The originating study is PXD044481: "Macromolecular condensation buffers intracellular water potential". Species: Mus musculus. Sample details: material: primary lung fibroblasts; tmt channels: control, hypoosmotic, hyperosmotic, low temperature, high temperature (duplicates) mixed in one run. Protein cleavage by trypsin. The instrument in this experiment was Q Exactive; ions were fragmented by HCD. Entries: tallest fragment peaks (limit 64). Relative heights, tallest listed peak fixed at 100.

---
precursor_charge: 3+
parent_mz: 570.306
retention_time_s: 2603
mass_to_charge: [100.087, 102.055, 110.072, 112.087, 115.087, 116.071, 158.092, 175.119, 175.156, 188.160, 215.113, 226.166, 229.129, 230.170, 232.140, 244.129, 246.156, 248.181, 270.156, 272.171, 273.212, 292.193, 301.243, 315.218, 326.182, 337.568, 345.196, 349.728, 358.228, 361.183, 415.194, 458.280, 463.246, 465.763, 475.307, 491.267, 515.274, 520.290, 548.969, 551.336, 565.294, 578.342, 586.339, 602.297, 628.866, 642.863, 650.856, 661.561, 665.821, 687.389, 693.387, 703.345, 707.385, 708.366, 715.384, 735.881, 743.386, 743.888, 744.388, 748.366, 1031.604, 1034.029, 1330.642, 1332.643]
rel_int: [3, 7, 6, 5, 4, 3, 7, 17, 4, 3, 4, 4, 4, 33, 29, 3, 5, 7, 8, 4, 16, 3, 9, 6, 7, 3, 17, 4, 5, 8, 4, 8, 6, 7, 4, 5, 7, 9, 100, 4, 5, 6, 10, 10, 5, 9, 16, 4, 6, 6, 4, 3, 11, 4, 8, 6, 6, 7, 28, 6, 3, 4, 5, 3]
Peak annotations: 102.06 is Imm-E, 112.09 is Imm-R-17, 158.09 is y1-17, 175.12 is y1, 215.11 is y2-17, 230.17 is tag ion, 232.14 is y2, 345.20 is b1, 361.18 is y3, 458.28 is b2, 548.97 is p-64^3+, 586.34 is b3, 687.39 is a4, 715.38 is b4
Suggested sequence: (tmt)-DLQEM(ox)K(tmt)EEGR, 0.90
Modified residues: a TMT 6/10/11-plex tag on the N-terminus, oxidation on M5 and a TMT 6/10/11-plex tag on K6
Elemental formula: C65[13C]8H123N17[15N]2O25S
Cleavages seen: 7 of 9
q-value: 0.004
Protein: Solute carrier family 2, facilitated glucose transporter member 1 (Slc2a1, P17809)
Species: Mus musculus
Neutral mass: 1707.896 Da
Order not fixed by the main ion series: M5-E7